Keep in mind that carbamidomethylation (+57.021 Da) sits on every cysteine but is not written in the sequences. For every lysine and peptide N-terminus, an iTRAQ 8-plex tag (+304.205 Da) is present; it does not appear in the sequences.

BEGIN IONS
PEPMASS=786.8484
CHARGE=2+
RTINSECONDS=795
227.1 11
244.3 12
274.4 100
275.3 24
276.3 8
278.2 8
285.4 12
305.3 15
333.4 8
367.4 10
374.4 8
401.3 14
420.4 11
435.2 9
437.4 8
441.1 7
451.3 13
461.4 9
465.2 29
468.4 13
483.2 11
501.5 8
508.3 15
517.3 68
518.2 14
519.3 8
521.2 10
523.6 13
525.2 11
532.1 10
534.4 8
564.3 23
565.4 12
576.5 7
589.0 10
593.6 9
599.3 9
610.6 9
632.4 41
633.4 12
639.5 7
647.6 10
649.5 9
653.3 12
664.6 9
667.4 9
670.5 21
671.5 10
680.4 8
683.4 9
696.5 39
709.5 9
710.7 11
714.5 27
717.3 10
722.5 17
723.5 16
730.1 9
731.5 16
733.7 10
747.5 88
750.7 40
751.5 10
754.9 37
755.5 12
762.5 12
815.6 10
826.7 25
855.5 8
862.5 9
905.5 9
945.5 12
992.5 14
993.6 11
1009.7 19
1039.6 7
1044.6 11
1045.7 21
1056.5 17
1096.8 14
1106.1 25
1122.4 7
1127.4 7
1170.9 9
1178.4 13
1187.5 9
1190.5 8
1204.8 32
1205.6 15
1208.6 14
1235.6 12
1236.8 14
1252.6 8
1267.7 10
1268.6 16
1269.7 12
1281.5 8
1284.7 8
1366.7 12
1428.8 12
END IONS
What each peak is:
274.4,y2 +VR
517.3,y4 +NE
632.4,y5 +D
747.5,y6 +D
374.4,y6++
862.5,y7 +D
1009.7,y8 +M[Oxidation]
465.2,b1 +C
564.3,b2 +V
1056.5,b6
992.5,y8-NH3
1039.6,b6-NH3
437.4,a1
683.4,a3
518.2,y4 iso1
633.4,y5 iso1
993.6,y8-NH3 iso1
Putative IDs:
1. CVM[Oxidation]DDDNEVR | confident, 99%
Modified residues: oxidation on M3
Molecular formula: C54[13C]7H101N18[15N]O25S2
Calculated monoisotopic mass: 1571.6863 Da
Explained intensity: 31%
Bond coverage: 7 of 9
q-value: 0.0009
Measured neutral mass: 1571.682 Da

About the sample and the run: The sample analysed here came from Rattus rattus. The sample: material: INS-1E insulinoma cells; strain: INS-1E. Enzyme used for proteolysis: trypsin. Instrument = LTQ Orbitrap Velos; fragmentation = CID. Fragment tolerance: 0.5 m/z.